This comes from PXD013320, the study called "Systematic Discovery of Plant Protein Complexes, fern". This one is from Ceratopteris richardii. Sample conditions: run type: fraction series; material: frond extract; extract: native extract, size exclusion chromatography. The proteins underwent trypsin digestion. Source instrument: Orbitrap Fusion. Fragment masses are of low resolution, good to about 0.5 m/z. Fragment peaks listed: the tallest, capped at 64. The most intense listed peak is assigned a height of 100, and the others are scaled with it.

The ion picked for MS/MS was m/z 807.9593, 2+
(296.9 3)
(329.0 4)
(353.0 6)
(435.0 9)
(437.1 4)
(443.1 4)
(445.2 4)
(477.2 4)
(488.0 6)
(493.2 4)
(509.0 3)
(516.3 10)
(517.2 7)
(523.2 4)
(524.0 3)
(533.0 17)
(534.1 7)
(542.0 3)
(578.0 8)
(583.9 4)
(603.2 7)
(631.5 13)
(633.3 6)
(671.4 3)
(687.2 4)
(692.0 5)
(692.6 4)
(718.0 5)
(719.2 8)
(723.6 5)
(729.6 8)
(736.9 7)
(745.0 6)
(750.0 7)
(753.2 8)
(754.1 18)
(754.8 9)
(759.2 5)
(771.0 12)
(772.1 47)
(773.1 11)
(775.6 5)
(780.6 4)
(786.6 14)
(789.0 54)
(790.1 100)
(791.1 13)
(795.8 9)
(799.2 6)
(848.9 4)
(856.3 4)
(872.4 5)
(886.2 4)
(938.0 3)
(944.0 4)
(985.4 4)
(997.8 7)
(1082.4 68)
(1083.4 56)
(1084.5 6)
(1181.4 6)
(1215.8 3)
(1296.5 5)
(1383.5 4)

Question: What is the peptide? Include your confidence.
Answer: VGYNVPLIEIALEGK, very high

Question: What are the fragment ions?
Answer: 516.3 -> b5-NH3 | 533.0 -> b5 | 534.1 -> b5 13C | 729.6 -> y13++ | 759.2 -> y7 | 856.3 -> b8 | 872.4 -> y8 | 1082.4 -> y10 | 1083.4 -> y10 13C | 1181.4 -> y11